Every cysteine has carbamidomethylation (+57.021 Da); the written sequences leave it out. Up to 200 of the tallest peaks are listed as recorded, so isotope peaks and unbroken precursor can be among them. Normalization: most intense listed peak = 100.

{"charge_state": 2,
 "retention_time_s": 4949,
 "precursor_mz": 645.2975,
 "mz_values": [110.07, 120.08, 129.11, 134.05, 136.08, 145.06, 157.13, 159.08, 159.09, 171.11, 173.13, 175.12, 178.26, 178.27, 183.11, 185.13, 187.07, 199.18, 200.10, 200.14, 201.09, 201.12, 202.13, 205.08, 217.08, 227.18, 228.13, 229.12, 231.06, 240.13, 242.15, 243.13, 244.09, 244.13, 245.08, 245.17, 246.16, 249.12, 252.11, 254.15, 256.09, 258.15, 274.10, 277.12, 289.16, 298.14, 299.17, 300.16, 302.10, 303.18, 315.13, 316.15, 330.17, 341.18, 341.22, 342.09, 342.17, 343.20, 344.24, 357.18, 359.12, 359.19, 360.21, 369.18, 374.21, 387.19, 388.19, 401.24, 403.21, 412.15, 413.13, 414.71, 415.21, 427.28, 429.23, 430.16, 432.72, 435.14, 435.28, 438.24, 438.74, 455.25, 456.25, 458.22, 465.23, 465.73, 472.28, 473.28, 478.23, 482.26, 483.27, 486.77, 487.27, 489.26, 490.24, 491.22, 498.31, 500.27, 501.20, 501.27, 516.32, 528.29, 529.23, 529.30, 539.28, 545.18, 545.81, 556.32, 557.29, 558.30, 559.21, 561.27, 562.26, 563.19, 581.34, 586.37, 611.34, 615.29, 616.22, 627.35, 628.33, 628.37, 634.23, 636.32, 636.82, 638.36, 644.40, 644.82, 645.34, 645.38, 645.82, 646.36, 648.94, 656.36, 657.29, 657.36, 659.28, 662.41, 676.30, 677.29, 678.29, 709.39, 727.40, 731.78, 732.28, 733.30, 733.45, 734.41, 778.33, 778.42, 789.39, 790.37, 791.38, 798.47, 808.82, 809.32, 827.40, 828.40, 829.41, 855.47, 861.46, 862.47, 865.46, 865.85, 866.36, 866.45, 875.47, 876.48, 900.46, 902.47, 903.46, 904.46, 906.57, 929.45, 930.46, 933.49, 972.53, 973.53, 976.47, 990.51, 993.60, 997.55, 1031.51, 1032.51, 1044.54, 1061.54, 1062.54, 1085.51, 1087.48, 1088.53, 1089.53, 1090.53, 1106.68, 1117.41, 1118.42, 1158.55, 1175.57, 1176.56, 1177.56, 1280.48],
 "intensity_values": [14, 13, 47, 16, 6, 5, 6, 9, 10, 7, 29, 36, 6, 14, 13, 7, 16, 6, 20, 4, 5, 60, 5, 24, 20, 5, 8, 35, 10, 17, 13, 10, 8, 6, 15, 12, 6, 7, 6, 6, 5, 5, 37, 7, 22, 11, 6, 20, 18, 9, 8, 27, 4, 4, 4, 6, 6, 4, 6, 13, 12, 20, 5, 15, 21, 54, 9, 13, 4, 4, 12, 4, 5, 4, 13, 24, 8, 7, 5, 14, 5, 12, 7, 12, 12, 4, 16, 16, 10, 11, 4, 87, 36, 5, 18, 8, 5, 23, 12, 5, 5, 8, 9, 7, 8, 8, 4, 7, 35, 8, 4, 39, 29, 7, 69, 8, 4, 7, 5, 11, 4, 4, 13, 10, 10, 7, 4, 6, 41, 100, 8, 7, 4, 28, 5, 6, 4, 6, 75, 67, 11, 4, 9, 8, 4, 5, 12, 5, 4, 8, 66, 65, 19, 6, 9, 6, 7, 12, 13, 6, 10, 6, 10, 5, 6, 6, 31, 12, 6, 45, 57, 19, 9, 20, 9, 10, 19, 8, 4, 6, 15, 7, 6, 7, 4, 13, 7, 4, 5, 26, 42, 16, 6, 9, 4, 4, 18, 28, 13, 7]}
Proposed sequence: VTDIQVAQDDAD
Reliability: 0.99
Alternative assignments: nothing close
Monoisotopic mass: 1288.5783 Da
Error: +1.7 ppm
Bonds covered: 9 of 11
Protein's organism: Rhizobium etli
Neutral mass: 1288.580 Da
Fragment ions: y1 (134.05); a2 (173.13); b2-H2O (183.11); y2-H2O (187.07); b2 (201.12); b2+i (202.13); y2 (205.08); b3-H2O (298.14); y3-H2O (302.10); b3 (316.15); a4 (401.24); b4 (429.23); y4 (435.14); a5 (529.30); b5-H2O (539.28); y5-H2O (545.18); b5 (557.29); b5+i (558.30); y5 (563.19); y6-H2O (616.22); a6 (628.37); y6 (634.23); b6-H2O (638.36); b6 (656.36); b6+i (657.36); b7-H2O (709.39); b7 (727.40); y7 (733.30); b8 (855.47); b10 (1085.51)
Looks chimeric with: LSGELLDASNNR (2+), giving y1 (175.12); b3 (258.15); y2 (289.16); b4 (387.19); y3 (403.21); y4 (490.24); b5 (500.27); y5 (561.27); y6 (676.30); y7 (789.39); y8 (902.47); y10 (1088.53); y11 (1175.57)

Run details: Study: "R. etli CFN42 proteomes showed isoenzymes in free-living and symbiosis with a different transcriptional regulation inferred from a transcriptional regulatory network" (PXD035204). The sample derives from Rhizobium etli CFN 42. Experimental condition: strain: CFN42; material: free-living cells; setting: free-living culture; time: 6 h growth; medium: minimal medium with ammonium chloride and succinate. Digestion enzyme: trypsin. The spectra come from LTQ, and fragmentation was by HCD.